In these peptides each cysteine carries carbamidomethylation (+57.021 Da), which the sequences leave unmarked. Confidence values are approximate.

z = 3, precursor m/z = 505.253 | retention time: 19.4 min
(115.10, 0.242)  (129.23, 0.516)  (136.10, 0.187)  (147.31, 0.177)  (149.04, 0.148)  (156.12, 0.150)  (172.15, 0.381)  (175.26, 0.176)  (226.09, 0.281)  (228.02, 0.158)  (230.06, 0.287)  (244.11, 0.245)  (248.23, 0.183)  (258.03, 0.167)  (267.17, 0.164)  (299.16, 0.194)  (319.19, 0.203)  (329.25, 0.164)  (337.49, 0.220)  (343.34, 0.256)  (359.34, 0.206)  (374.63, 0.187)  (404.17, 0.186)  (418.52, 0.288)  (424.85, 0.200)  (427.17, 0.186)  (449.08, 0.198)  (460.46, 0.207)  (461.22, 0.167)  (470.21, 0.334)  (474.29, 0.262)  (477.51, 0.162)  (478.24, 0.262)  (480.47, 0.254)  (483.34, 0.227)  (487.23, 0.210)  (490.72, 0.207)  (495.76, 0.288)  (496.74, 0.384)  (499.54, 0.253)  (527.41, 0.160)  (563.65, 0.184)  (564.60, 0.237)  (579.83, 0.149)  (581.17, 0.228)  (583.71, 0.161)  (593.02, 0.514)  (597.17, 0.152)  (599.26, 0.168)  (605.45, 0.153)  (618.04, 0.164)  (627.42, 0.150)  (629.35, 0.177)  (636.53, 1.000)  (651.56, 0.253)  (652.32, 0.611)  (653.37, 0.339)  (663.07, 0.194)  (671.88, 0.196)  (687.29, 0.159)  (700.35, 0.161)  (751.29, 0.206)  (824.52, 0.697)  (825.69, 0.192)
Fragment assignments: y4 470.21, y7 824.52, y8(2+) 478.24, y10(2+) 564.60, y11(2+) 593.02, y12(2+) 636.53, y13(2+) 671.88, b2 115.10, b3 172.15, precursor-H2O(3+) 499.54, y7 13C 825.69
Top candidate: GGGASGATMPEKRPTP
ID confidence: 0.99
Molecular formula: C62H104N20O22S
Calculated monoisotopic mass: 1512.7355 Da
Share of listed intensity explained: 27%
Cleavages seen: 8 of 15
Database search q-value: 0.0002
Protein match: Peptidase S10 (KEC54_26635, A0AAX3WHB3)
Residues: 558-573
Taxon: Methylorubrum extorquens
Observed mass: 1512.737 Da
Order taken from the database: A7-T8, P10-K12, R13-P16

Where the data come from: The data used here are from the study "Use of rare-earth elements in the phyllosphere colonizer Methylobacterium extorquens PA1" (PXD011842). The material is from Methylorubrum extorquens PA1. Protein digestion was performed with trypsin. Fragmentation by HCD; spectra measured on Orbitrap Fusion. Fragment masses are of low resolution, good to about 0.5 m/z.